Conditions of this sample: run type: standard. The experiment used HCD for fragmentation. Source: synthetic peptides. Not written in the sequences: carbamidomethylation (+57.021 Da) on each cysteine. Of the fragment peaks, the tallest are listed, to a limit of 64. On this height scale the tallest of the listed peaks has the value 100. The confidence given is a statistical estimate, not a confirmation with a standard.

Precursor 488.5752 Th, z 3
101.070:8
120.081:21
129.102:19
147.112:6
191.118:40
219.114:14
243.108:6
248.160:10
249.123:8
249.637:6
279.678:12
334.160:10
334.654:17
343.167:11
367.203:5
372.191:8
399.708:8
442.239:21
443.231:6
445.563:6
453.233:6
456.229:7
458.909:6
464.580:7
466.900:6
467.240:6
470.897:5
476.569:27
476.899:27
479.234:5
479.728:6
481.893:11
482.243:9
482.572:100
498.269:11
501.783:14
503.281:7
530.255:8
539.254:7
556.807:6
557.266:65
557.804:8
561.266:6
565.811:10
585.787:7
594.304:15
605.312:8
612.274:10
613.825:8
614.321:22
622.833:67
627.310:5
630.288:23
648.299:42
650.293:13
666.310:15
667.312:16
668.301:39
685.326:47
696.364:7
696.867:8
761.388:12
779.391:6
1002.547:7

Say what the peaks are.
precursor-H2O³⁺ at 482.572, y5 at 557.266, y6 at 685.326, b6-H2O at 648.299, y6-NH3 at 668.301, immonium F at 120.081, y4 at 442.239, y1-H2O at 129.102, y6-NH3²⁺ at 334.654, y6-H2O at 667.312, y11²⁺ at 594.304, b6 at 666.310, b7-H2O at 761.388, y6²⁺ at 343.167, y6-H2O²⁺ at 334.160, y2 at 248.160, immonium Q at 101.070, y10²⁺ at 530.255, a2 at 249.123, y7²⁺ at 399.708, y11-NH3²⁺ at 585.787, y5-H2O at 539.254, y12³⁺ at 445.563, b7 at 779.391, y1 at 147.112, b5-H2O at 561.266

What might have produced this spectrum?
1. EFKSSSLQDGHTK - 0.99